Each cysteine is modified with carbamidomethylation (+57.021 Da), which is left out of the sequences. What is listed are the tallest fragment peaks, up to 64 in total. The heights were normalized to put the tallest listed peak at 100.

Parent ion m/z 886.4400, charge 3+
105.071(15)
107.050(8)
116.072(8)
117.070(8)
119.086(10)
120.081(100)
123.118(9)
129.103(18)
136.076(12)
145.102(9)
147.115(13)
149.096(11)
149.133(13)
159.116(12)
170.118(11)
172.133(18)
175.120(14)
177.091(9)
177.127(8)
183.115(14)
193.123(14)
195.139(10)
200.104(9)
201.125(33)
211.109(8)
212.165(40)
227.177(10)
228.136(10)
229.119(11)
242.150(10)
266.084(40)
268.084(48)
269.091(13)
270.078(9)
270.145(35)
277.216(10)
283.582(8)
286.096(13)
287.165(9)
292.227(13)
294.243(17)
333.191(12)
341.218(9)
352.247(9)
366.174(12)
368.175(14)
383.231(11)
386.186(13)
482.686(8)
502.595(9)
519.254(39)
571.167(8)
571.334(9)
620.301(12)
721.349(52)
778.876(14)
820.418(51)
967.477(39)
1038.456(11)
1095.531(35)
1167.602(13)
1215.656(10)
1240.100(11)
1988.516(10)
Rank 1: LSSIVGLEEEAQSFAQFVTTGESAR at M+1 - leaning, 80%; else LSSIVGLEEEAQ[Deamidated]SFAQFVTTGESAR - doubtful, 10%
Peak assignments for the leading candidate: imm F at 120.081; y1+ at 175.120; b2-H2O+ at 183.115; internal AQ at 200.104; b2+ at 201.125; b3-H2O+ at 270.145; y3+ at 333.191; b4-H2O+ at 383.231; y5+ at 519.254; y6+ at 620.301; y7+ at 721.349; y8+ at 820.418; y9+ at 967.477

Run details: Sample origin: Homo sapiens. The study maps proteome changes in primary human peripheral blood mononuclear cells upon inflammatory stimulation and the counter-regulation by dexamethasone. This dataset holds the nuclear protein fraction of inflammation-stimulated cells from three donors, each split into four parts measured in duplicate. Enzyme: trypsin. The spectra were recorded with HCD fragmentation.